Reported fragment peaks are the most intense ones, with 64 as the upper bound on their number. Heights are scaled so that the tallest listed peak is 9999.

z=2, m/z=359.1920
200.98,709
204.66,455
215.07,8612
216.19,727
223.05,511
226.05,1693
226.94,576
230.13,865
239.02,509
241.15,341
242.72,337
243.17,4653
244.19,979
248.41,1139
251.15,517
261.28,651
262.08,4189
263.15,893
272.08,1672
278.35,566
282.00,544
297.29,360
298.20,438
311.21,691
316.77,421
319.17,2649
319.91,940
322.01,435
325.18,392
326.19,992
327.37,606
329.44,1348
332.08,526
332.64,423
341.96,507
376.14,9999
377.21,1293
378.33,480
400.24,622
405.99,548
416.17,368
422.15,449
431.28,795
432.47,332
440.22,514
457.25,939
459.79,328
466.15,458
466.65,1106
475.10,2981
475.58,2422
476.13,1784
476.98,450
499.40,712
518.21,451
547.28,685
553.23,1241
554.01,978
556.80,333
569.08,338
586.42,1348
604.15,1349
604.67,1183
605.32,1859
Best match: IEVGGDK [very high]
Chemical formula: C30H52N8O12
Error: -1.4 ppm
Bond coverage: 5 of 6
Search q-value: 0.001
Order not fixed by the main ion series: D6-K7
Fragment annotation: y2 at 262.08, y3 at 319.17, y4 at 376.14, y5 at 475.10, y6 at 604.15, b2 at 243.17, y5-H2O at 457.25, b6-H2O at 553.23, a2 at 215.07, y4+i at 377.21

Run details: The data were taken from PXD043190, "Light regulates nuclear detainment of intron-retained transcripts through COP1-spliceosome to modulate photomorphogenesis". Sampled organism(s): Arabidopsis thaliana. Experimental condition: genotype: DCS6 overexpression (YFP tag); treatment: immunoprecipitation bait DCS6 (YFP tag). Cleavage enzyme: trypsin. Mass spectrometer: Orbitrap Fusion. Fragmentation method: HCD. Expect fragment mass errors of up to 0.5 m/z.